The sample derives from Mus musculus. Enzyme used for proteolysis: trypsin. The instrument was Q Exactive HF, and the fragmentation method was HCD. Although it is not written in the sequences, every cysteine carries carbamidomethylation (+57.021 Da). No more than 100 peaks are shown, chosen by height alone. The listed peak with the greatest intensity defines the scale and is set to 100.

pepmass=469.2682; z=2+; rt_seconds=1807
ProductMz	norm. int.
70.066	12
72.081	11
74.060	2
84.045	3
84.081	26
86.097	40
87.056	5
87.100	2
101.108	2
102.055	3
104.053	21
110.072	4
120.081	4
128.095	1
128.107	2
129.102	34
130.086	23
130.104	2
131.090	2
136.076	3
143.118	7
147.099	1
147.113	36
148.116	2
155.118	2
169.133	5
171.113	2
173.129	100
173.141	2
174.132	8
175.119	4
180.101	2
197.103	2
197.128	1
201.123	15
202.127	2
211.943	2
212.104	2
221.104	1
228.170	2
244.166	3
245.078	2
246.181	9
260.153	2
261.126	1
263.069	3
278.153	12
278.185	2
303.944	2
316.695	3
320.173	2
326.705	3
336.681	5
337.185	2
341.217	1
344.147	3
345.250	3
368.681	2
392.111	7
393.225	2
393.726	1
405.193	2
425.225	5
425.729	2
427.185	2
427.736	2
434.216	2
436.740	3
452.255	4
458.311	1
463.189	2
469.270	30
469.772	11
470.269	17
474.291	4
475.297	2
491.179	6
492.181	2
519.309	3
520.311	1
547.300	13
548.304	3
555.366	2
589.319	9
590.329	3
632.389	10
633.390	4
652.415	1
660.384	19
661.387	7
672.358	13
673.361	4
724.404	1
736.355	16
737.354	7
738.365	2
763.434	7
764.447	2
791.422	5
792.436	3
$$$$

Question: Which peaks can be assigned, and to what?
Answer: 86.097 -> Imm-L/I, 147.113 -> y1, 129.102 -> y1-H2O, 469.270 -> prec²⁺, 84.081 -> Imm-K-NH3, 130.086 -> y1-NH3, 104.053 -> Imm-M, 660.384 -> b6, 547.300 -> b5, 278.153 -> y2, 469.772 -> prec²⁺ M+1, 632.389 -> a6, 763.434 -> a7, 661.387 -> b6 M+1, 791.422 -> b7, 633.390 -> a6 M+1, 136.076 -> Imm-Y, 519.309 -> a5, 548.304 -> b5 M+1, 87.100 -> Imm-L/I M+1, 148.116 -> y1 M+1, 197.103 -> b2-NH3, 131.090 -> y1-NH3 M+1, 101.108 -> Imm-K, 130.104 -> y1-H2O M+1, 434.216 -> b4, 261.126 -> y2-NH3, 520.311 -> a5 M+1, 724.404 -> y6

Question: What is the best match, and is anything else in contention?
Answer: GRYGLLMK [confident, 99%]
Likely interfering peptide: SLM[Oxidation]DEVVK [z=2] - 201.123 -> b2, 246.181 -> y2, 345.250 -> y3, 463.189 -> b4, 474.291 -> y4, 589.319 -> y5, 736.355 -> y6